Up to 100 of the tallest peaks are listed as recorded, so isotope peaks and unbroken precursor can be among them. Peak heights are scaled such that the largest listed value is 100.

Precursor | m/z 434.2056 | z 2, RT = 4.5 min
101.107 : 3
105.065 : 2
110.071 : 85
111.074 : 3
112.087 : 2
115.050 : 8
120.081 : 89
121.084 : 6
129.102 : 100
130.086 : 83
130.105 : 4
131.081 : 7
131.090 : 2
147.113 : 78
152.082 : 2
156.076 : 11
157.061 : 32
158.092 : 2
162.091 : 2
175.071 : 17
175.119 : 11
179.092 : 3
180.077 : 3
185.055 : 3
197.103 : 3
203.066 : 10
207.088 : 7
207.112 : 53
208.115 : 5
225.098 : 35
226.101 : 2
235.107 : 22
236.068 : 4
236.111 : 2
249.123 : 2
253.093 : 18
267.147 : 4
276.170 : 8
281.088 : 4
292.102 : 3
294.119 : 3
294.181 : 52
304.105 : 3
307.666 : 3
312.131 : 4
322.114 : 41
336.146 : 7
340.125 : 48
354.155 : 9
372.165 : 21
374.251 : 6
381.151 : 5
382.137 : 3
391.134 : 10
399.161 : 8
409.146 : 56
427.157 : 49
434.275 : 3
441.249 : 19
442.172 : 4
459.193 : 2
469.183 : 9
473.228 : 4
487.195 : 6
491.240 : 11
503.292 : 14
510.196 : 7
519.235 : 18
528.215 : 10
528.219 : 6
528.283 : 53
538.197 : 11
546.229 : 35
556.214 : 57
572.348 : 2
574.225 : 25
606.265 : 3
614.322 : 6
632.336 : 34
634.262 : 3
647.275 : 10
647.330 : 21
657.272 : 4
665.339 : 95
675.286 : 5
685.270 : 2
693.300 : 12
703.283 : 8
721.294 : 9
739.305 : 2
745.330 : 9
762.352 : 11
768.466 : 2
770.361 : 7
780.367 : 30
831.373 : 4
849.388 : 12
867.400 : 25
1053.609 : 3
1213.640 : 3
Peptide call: SDHSFFK - 0.99
Chemical formula: C40H54N10O12; Monoisotopic mass: 866.3923 Da; Matched intensity: 80%; Backbone bonds with an ion: 6 of 6; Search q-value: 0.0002; Measured neutral mass: 866.397 Da; Residues the ladder does not order: none
Assignments:
imm(K)	101.11
imm(H)	110.07
imm(H) 13C	111.07
imm(F)	120.08
imm(F) 13C	121.08
y1-H2O	129.10
y1-NH3	130.09
y1-H2O 13C	130.11
y1-NH3 13C	131.09
y1	147.11
a2	175.07
b2-H2O	185.06
internal HS-CO	197.10
b2	203.07
internal HS-H2O	207.09
internal SF-CO	207.11
internal SF-CO 13C	208.12
internal HS	225.10
internal HS 13C	226.10
internal SF	235.11
internal SF 13C	236.11
internal DH	253.09
y2-H2O	276.17
y2	294.18
a3	312.13
b3-H2O	322.11
b3	340.13
internal HSF-H2O	354.16
internal HSF	372.17
a4	399.16
b4-H2O	409.15
b4	427.16
y3	441.25
internal DHSF	487.20
internal HSFF	519.24
y4	528.28
a5	546.23
b5-H2O	556.21
b5	574.23
y5-H2O	647.33
y5	665.34
a6	693.30
b6-H2O	703.28
b6	721.29
y6-H2O	762.35
y6	780.37
prec	867.40

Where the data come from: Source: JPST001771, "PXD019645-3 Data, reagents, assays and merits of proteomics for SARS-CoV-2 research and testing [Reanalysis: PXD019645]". Sample conditions: material: cells. Proteolysis: trypsin. The instrument was Orbitrap Fusion Lumos.